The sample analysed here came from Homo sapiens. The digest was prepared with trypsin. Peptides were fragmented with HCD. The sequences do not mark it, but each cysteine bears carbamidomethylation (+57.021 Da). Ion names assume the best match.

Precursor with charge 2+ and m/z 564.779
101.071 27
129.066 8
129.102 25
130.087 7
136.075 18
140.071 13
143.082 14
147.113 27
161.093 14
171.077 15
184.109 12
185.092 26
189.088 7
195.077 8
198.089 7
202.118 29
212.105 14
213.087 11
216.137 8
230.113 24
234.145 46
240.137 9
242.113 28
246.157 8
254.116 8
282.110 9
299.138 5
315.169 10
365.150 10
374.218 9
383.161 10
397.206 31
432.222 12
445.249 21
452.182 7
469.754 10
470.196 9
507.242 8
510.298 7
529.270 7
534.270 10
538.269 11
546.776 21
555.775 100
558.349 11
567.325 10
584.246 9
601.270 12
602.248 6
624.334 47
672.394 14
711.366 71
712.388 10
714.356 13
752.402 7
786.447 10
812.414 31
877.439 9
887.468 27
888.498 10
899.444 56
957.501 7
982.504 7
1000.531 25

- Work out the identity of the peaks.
  147.113: y1 +K; 234.145: y2 +S; 397.206: y3 +Y; 624.334: y6 +GGI; 711.366: y7 +S; 812.414: y8 +T; 899.444: y9 +S; 230.113: b2 +QT; 129.102: y1-H2O; 130.087: y1-NH3; 216.137: y2-H2O; 212.105: b2-H2O; 213.087: b2-NH3; 299.138: b3-H2O; 101.071: a1; 202.118: a2; 555.775: parent-H2O++; 161.093: internal TS-CO; 171.077: internal TS-H2O; 189.088: internal TS; 136.075: imm(Y)

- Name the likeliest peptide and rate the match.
  QTSTSGGIYSK
Certainty: high

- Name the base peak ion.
  Peak m/z 555.775 -> parent-H2O++: the whole peptide after loss of water.

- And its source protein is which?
  Acrosomal protein KIAA1210 (KIAA1210, Q9ULL0), residues 1439 to 1449.

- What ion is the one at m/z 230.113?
  You are looking at b2 at m/z 230.113, which corresponds to the first 2 residues (QT), charge 1+.